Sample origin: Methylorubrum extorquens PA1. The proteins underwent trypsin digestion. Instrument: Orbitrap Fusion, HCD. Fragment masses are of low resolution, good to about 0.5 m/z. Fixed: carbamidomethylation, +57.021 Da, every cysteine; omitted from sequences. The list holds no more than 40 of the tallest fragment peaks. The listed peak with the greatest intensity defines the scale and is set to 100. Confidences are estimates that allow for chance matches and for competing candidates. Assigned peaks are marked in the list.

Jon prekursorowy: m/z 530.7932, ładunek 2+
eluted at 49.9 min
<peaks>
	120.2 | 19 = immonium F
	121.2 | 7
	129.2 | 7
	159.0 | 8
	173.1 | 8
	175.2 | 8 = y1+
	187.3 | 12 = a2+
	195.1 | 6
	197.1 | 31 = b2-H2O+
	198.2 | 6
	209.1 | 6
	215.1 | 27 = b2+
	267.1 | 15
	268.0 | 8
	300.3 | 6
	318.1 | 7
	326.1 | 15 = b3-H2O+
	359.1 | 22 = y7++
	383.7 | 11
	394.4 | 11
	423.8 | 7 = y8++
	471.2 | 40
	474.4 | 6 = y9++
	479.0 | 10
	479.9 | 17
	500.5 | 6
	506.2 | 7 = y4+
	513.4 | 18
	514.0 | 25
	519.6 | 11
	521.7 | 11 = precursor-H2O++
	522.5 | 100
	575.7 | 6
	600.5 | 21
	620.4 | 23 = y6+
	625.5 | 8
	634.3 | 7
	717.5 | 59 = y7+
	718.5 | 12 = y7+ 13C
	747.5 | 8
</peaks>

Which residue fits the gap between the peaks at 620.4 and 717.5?
They sit 97.1 apart, and that matches proline (P) (residue mass 97.1).

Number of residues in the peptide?
10 residues long.

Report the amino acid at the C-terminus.
Arginine, written R.

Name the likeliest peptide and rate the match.
LTEPGGAFLR (prob. 0.99)